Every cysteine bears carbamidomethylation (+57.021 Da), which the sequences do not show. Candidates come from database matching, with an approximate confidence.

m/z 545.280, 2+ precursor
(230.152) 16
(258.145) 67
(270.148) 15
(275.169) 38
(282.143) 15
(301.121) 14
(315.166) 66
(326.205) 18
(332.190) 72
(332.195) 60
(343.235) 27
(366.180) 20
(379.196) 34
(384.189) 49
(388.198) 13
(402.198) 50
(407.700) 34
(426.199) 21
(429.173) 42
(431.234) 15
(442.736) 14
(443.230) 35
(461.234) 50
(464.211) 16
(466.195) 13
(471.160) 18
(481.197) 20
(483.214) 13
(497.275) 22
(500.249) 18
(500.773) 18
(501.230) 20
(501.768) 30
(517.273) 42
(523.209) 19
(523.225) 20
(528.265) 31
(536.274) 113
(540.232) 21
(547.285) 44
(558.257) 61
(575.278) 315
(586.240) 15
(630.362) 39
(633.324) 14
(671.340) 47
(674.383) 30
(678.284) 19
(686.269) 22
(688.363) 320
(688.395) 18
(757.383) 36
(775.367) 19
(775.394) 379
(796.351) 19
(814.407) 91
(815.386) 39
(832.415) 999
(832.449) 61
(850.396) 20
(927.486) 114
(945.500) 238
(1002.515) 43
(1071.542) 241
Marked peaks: 230.152 = a3, 258.145 = b3, 275.169 = y2, 315.166 = b4, 332.195 = y3, 379.196 = y7-H2O++, 384.189 = b5-H2O, 388.198 = y7++, 402.198 = b5, 429.173 = internal NEGQ, 461.234 = y4, 497.275 = b6-H2O, 501.768 = y10++, 536.274 = parent-H2O++, 558.257 = y5-NH3, 575.278 = y5, 671.340 = y6-NH3, 688.363 = y6, 757.383 = y7-H2O, 775.394 = y7, 814.407 = y8-H2O, 815.386 = b9, 832.415 = y8, 927.486 = y9-H2O, 945.500 = y9, 1002.515 = y10
Shortlist:
1. SGLGSLNEGQK	high
PTMs: none
Calculated mass: 1088.5462 Da
Matched intensity: 75%
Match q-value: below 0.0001
Protein's organism: Caulobacter vibrioides

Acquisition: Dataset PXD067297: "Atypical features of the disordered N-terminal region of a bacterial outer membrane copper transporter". Sampled organism(s): Caulobacter vibrioides NA1000. The sample: strain: NA1000; medium: PYE. Digestion: trypsin. What were the spectra measured on? timsTOF Pro.